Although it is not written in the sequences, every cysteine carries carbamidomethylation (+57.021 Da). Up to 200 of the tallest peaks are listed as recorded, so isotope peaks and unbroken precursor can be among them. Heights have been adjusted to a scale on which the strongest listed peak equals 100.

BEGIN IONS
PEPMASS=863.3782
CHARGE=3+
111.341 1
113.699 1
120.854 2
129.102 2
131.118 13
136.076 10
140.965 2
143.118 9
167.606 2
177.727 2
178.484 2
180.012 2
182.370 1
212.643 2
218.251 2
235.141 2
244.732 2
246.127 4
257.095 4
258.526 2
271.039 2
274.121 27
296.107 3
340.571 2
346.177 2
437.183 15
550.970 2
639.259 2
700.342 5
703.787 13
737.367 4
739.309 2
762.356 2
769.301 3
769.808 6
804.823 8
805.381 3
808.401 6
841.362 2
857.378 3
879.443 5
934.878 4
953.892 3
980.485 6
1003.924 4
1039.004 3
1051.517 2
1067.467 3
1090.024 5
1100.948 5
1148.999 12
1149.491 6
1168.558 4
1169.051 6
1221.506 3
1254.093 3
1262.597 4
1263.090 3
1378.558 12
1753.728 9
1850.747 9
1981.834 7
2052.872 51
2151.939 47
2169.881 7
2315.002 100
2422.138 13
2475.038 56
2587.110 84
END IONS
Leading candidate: LCYVALDFEQEMATAASSSSLEK with a calcium ion in place of two protons (+37.947 Da) (unlocalised)
Estimated confidence: strong, 90%
Alternatives: none in contention
Measured neutral mass: 2587.113 Da
Explained peaks: y7+ 737.367 | y8+ 808.401 | y9+ 879.443 | y10+ 980.485 | y11+ 1051.517 | y14++ 739.309 | y16+ 1753.728 | y17++ 934.878 | y18+ 1981.834 | y19+ 2052.872 | y20+ 2151.939 | y21+ 2315.002 | y22+ 2475.038 | b2+ 274.121 | b3+ 437.183 | y1-H2O+ 129.102 | y17-H2O+ 1850.747 | y20-H2O++ 1067.467 | y21-H2O++ 1148.999 | a2+ 246.127 | precursor-H2O+++ 857.378 | imm Y 136.076 | y21-H2O++ 13C 1149.491

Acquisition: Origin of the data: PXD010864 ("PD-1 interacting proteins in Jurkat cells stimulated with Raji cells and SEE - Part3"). The specimen is from Homo sapiens. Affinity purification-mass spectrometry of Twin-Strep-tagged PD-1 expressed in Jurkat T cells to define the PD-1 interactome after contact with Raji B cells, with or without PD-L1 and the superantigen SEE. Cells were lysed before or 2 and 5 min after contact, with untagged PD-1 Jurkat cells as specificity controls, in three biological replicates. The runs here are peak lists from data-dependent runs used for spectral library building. Experimental condition: strain: Jurkat T cells with Raji B cells; material: cell lysate; extract: Strep-Tactin affinity purification of PD-1 complexes. The proteins were cleaved with trypsin. Run on Orbitrap Fusion Lumos. Note that fragments of known charge are reported as if singly charged.